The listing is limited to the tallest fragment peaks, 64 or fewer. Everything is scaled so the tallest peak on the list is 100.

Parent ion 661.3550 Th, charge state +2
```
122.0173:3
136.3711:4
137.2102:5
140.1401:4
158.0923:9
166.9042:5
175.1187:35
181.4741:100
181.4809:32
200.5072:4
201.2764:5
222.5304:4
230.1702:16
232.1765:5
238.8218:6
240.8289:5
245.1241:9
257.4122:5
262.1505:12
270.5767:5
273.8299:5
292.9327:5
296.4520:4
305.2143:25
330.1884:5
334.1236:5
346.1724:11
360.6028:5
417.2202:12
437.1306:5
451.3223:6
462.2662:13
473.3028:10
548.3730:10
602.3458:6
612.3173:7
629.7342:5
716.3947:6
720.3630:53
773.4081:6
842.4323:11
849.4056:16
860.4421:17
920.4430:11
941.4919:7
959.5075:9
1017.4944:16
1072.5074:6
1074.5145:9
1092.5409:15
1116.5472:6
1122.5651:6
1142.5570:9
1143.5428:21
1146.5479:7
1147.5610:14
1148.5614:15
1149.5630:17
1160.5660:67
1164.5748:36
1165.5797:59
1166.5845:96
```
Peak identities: 175.1187 is y1 | 262.1505 is y2 | 462.2662 is y4 | 720.3630 is y8 | 849.4056 is y9 | 920.4430 is y10 | 473.3028 is b2 | 602.3458 is b3 | 716.3947 is b5 | 773.4081 is b6 | 860.4421 is b7 | 959.5075 is b8 | 158.0923 is y1-NH3 | 245.1241 is y2-NH3 | 346.1724 is y3-NH3 | 842.4323 is b7-H2O | 941.4919 is b8-H2O | 305.2143 is cleaved tag
Possible sequences:
#1 (+304.21)-PAEGGGSVTSR | 99%
Modified residues: a TMTpro tag on the N-terminus
Monoisotopic mass: 1320.6958 Da
Mass error: -0.3 ppm
Bond coverage: 9 of 10
Organism: Mus musculus
Measured neutral mass: 1320.695 Da
Order taken from the database: none

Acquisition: Species listed for the study: Homo sapiens and Mus musculus. Conditions of this sample: run type: fraction series; material: hippocampus; tmt channels: wild type and Crbn knockout mice (4 each); fraction: 10. The protease here was trypsin. The instrument was Orbitrap Eclipse, and the fragmentation method was HCD.